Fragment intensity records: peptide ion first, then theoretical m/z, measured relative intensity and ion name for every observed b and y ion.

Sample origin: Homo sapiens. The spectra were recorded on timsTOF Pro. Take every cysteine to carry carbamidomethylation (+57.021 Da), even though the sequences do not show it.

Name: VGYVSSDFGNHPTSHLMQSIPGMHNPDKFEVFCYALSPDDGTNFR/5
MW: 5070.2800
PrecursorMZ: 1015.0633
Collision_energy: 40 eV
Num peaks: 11
419.229 25 b4
461.207 100 y8++
561.265 44 y10++
594.299 10 y5
709.326 46 y6
824.353 54 y7
855.388 30 b8
921.406 58 y8
979.447 30 b18++
1008.438 24 y9
1121.522 13 y10

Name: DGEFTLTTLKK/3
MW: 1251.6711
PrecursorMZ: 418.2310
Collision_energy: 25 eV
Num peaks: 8
275.208 52 y2
302.098 93 b3
388.292 31 y3
476.297 55 y8++
489.340 38 y4
590.387 81 y5
703.471 100 y6
804.519 43 y7

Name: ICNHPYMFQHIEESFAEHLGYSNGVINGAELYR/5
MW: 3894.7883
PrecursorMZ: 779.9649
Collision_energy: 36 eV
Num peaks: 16
290.658 39 y4++
451.266 38 y3
525.224 56 b4
580.309 32 y4
596.257 100 b9++
603.317 7 y11++
651.346 50 y5
664.787 66 b10++
708.367 71 y6
721.329 52 b11++
785.340 83 b6
785.850 54 b12++
822.410 46 y7
916.380 35 b7
935.495 28 y8
1063.449 7 b8

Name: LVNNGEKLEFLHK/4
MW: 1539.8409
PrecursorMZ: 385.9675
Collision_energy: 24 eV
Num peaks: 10
284.172 43 y2
327.203 95 b3
337.187 49 y5++
397.256 72 y3
544.324 59 y4
607.830 51 y10++
664.852 100 y11++
673.367 41 y5
786.451 42 y6
914.546 81 y7

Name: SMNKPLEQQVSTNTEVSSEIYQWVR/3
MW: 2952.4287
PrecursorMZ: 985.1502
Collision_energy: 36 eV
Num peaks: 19
460.267 53 y3
588.325 38 y4
751.389 19 y5
844.401 90 b15++
864.473 52 y6
893.936 66 b16++
928.456 30 b8
937.452 44 b17++
993.515 72 y7
1013.497 28 y17++
1045.489 61 b19++
1077.527 20 y18++
1080.547 60 y8
1102.031 67 b20++
1242.615 23 b11
1266.648 57 y10
1311.164 100 y22++
1340.632 66 b23++
1395.690 43 y11

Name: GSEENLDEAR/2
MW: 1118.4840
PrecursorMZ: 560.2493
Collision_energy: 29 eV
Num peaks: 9
246.156 41 y2
375.199 80 y3
403.146 34 b4
490.226 100 y4
603.310 45 y5
630.273 36 b6
717.353 59 y6
846.395 49 y7
975.438 36 y8

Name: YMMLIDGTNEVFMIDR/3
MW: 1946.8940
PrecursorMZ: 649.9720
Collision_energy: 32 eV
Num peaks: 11
295.111 44 b2
403.230 32 y3
426.152 35 b3
512.250 53 y8++
534.270 51 y4
539.236 53 b4
652.320 24 b5
681.339 74 y5
780.407 100 y6
909.450 5 y7
1168.501 25 b10

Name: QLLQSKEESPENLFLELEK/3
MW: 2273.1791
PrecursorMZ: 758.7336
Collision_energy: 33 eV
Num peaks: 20
242.150 100 b2
316.187 88 y5++
355.234 29 b3
389.239 54 y3
503.284 59 y8++
518.282 76 y4
616.332 89 y10++
631.366 48 y5
659.848 81 y11++
692.341 54 b12++
748.883 62 b13++
778.435 75 y6
891.519 34 y7
956.505 21 b8
960.483 65 y16++
1005.562 77 y8
1017.026 60 y17++
1043.537 35 b9
1134.604 58 y9
1140.589 25 b10

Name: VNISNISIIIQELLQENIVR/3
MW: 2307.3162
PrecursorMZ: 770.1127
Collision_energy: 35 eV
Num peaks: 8
492.795 100 y8++
501.314 54 y4
528.278 69 b5
630.357 99 y5
641.362 49 b6
758.416 65 y6
871.500 80 y7
1113.626 44 y9